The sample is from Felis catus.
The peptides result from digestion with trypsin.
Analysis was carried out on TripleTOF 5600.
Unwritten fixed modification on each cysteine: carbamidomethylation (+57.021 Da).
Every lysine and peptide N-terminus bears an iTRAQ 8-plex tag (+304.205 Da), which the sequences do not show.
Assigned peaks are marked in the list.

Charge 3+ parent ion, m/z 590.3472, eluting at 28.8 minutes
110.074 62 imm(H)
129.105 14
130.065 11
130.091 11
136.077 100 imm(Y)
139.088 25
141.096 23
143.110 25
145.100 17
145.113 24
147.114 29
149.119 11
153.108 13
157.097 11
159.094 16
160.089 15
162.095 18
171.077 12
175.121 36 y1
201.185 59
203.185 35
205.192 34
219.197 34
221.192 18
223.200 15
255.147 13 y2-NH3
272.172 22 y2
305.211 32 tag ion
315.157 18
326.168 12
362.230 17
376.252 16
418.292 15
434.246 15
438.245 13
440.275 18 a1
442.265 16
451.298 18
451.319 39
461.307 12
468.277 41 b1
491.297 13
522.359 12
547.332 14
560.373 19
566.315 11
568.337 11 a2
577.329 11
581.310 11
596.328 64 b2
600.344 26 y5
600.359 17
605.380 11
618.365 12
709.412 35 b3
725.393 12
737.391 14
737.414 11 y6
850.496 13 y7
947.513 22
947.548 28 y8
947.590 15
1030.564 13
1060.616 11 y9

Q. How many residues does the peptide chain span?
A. 12 amino acid residues.

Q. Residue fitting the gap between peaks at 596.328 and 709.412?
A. Peak-to-peak difference 113.084; matches leucine or isoleucine (L/I), residue mass 113.084.

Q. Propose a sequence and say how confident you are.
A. YQILPLHSQIPR, probability 99%

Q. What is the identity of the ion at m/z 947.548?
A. m/z 947.548: y8, the last 8 residues (PLHSQIPR), charge 1+.